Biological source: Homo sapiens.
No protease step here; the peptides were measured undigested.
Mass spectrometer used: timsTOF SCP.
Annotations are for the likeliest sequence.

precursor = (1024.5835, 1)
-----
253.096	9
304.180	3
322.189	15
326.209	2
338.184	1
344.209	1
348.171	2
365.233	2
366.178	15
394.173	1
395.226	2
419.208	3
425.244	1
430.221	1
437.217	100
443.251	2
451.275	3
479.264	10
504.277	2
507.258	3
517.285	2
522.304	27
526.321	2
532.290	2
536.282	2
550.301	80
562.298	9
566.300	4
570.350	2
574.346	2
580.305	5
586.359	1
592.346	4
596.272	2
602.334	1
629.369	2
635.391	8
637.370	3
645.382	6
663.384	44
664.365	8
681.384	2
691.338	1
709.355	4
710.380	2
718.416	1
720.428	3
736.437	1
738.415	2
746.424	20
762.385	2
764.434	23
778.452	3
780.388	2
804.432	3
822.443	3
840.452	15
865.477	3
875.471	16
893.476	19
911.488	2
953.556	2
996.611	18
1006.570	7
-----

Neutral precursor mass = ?
The m/z less the proton mass (1.00728), all multiplied by 1, is 1023.576 Da.

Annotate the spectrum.
840.45	y7
322.19	b3 +ALH
437.22	b4 +D
550.30	b5 +I
663.38	b6 +L
764.43	b7 +T
893.48	b8 +E
570.35	y5-H2O
822.44	y7-H2O
419.21	b4-H2O
532.29	b5-H2O
746.42	b7-H2O
875.47	b8-H2O
522.30	a5
635.39	a6
736.44	a7
865.48	a8
1006.57	precursor-H2O
253.10	HD internal
366.18	LHD internal
443.25	DILT internal
479.26	LHDI internal

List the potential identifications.
ALHDILTEI
Assignment confidence: 99%

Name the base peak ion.
Ion: b4. m/z: 437.217. Corresponds to the first 4 residues (ALHD), charge 1+.